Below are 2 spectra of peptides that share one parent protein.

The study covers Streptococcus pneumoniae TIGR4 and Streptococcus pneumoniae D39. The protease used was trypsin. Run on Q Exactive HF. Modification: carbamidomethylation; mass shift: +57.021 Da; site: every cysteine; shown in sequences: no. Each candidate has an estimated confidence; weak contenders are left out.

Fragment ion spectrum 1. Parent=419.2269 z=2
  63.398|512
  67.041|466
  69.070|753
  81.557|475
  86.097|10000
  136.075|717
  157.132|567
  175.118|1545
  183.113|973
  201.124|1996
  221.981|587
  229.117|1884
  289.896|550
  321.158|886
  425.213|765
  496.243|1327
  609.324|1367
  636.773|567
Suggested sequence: IDLASYR
Confidence: almost certain
Identified fragments:
  63.398|512 <?>
  67.041|466 <?>
  69.070|753 <?>
  81.557|475 <?>
  86.097|10000 <imm L/I>
  136.075|717 <imm Y>
  157.132|567 <?>
  175.118|1545 <y1>
  183.113|973 <?>
  201.124|1996 <a2>
  221.981|587 <?>
  229.117|1884 <b2>
  289.896|550 <?>
  321.158|886 <y2-NH3>
  425.213|765 <y3>
  496.243|1327 <y4>
  609.324|1367 <y5>
  636.773|567 <?>

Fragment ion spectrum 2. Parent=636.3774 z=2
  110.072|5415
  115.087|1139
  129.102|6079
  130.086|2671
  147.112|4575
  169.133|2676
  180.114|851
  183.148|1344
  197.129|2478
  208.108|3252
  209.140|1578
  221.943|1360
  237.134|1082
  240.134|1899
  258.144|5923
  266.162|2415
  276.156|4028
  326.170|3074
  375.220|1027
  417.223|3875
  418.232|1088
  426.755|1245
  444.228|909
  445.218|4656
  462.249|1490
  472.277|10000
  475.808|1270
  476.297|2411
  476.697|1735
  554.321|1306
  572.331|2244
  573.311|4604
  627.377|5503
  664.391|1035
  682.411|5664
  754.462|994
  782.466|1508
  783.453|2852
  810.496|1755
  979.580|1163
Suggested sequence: QPVHKPLPVEK
Confidence: almost certain
Identified fragments:
  110.072|5415 <imm H>
  115.087|1139 <?>
  129.102|6079 <y1-H2O>
  130.086|2671 <y1-NH3>
  147.112|4575 <y1>
  169.133|2676 <int. PV-CO>
  180.114|851 <?>
  183.148|1344 <?>
  197.129|2478 <int. PV>
  208.108|3252 <b2-H2O>
  209.140|1578 <int. VH-CO>
  221.943|1360 <?>
  237.134|1082 <int. VH>
  240.134|1899 <?>
  258.144|5923 <y2-H2O>
  266.162|2415 <int. HK>
  276.156|4028 <y2>
  326.170|3074 <int. PVE>
  375.220|1027 <y3>
  417.223|3875 <?>
  418.232|1088 <?>
  426.755|1245 <?>
  444.228|909 <b4-H2O>
  445.218|4656 <b4-NH3>
  462.249|1490 <b4>
  472.277|10000 <y4>
  475.808|1270 <?>
  476.297|2411 <int. HKPL>
  476.697|1735 <?>
  554.321|1306 <b10-H2O²⁺>
  572.331|2244 <b5-H2O>
  573.311|4604 <b5-NH3>
  627.377|5503 <p-H2O²⁺>
  664.391|1035 <y6-H2O>
  682.411|5664 <y6>
  754.462|994 <?>
  782.466|1508 <b7-H2O>
  783.453|2852 <b7-NH3>
  810.496|1755 <y7>
  979.580|1163 <b9-NH3>

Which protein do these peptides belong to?
ATP synthase subunit alpha (atpA, Q04HT7, Streptococcus pneumoniae).

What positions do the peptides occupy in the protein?
IDLASYR (384-390), QPVHKPLPVEK (422-432).

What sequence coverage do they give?
The coverage comes to 18 of 501 residues, or 4%.